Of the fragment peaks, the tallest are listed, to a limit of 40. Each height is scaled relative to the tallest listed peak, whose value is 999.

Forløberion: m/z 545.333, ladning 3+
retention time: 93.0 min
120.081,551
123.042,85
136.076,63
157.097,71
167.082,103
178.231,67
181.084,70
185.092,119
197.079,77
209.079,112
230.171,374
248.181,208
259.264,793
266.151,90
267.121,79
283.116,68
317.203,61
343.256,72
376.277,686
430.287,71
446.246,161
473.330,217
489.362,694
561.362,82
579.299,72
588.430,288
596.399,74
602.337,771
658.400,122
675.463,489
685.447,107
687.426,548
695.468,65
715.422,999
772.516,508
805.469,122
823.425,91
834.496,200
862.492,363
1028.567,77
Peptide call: (tmt)-SLDGLFPSVLK(tmt) [99%]
Mods: a TMT 6/10/11-plex tag on the N-terminus and a TMT 6/10/11-plex tag on K11
Chemical formula: C71[13C]8H130N14[15N]2O20
Calculated mass: 1632.9856 Da
Matched intensity: 71%
Precursor neutral mass: 1632.977 Da
Peaks accounted for: 120.081 = Imm-F, 157.097 = int(PS-CO), 167.082 = int(PS-H2O), 185.092 = int(PS), 230.171 = tag ion, 317.203 = b(1), 376.277 = y(1), 430.287 = b(2), 489.362 = y(2), 588.430 = y(3), 602.337 = b(4), 675.463 = y(4), 687.426 = a(5), 715.422 = b(5), 772.516 = y(5), 834.496 = a(6), 862.492 = b(6), 1028.567 = b(8)-H2O

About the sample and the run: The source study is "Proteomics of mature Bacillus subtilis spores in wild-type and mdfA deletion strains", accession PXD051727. The biological material was derived from Bacillus subtilis PY79. Conditions of this sample: strain: PY79; material: mature spores; extract: high pH reversed-phase peptide fraction; fraction: 7. Cleavage enzyme: trypsin. Measurements were performed with Orbitrap Fusion as the instrument.